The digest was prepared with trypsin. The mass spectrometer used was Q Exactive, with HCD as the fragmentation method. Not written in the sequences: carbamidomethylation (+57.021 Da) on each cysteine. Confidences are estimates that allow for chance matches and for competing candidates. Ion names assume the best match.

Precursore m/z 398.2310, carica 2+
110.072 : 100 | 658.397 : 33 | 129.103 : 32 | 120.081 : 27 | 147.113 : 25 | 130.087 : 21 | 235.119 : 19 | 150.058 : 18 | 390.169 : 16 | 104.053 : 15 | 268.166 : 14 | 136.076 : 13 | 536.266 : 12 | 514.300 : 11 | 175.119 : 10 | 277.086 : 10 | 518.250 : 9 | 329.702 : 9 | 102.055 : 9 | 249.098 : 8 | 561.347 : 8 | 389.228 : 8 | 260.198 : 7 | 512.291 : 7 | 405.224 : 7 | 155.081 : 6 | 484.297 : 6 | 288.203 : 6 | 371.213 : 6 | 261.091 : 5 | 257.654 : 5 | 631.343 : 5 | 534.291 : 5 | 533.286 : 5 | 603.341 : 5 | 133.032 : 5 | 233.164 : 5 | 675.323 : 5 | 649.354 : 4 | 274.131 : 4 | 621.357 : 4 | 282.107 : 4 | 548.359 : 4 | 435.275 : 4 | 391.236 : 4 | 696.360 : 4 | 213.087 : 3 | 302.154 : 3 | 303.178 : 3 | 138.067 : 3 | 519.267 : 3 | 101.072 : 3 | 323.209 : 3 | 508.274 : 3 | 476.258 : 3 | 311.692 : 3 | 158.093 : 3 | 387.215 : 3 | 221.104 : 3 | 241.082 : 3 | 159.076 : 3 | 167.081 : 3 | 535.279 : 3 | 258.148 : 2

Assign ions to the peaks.
147.113: y1 | 260.198: y2 | 391.236: y3 | 561.347: y5 | 658.397: y6 | 329.702: y6++ | 235.119: b2 | 405.224: b4 | 536.266: b5 | 649.354: b6 | 129.103: y1-H2O | 130.087: y1-NH3 | 274.131: b3-H2O | 387.215: b4-H2O | 518.250: b5-H2O | 631.343: b6-H2O | 508.274: a5 | 621.357: a6 | 389.228: parent-H2O++ | 155.081: internal-PG | 268.166: internal-PGL | 302.154: internal-GLM | 512.291: internal-PGLML | 104.053: Imm-M | 110.072: Imm-H

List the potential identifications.
#1 HPGLMLK | 98%

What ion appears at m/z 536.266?
At m/z 536.266 the ion is b5, which denotes the first 5 residues (HPGLM), charge 1+.

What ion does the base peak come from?
mz=110.072; ion=Imm-H; description=the immonium ion of histidine

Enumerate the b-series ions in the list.
b2, b4, b5 and b6.